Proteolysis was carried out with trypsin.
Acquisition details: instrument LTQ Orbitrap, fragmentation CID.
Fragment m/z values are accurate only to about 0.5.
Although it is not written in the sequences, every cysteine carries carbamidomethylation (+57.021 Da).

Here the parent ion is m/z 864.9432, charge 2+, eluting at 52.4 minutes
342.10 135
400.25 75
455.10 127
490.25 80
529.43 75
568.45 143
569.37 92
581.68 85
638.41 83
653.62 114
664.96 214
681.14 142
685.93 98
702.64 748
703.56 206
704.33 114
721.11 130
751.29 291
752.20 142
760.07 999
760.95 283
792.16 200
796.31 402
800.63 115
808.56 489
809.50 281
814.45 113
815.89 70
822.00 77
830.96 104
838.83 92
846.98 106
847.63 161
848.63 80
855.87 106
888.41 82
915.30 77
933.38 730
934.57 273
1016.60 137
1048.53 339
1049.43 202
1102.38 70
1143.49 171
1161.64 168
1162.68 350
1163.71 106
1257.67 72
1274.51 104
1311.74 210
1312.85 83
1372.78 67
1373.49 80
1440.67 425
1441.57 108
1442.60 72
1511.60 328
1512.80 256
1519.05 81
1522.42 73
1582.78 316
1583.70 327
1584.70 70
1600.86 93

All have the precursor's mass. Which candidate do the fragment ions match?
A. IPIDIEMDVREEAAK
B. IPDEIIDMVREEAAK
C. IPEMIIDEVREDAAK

B
Compare the matched b and y ions: 12 for A, 20 for B and 8 for C.

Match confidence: 99%
Peak identities: y4-H2O at 400.25, b4 at 455.10, y5-H2O at 529.43, b5 at 568.45, y12 2+ at 702.64, b12 2+ at 721.11, y13 2+ at 760.07, b14 2+ at 792.16, b7 at 796.31, y14 2+ at 808.56, precursor-H2O 2+ at 855.87, y8-H2O at 915.30, y8 at 933.38, y8 isotope at 934.57, y9 at 1048.53, y9 isotope at 1049.43, y10 at 1161.64, y11-NH3 at 1257.67, y11 at 1274.51, b11 at 1311.74, b11 isotope at 1312.85, b12 at 1440.67, b12 isotope at 1441.57, b13 at 1511.60, b13 isotope at 1512.80, b14 at 1582.78, b14 isotope at 1583.70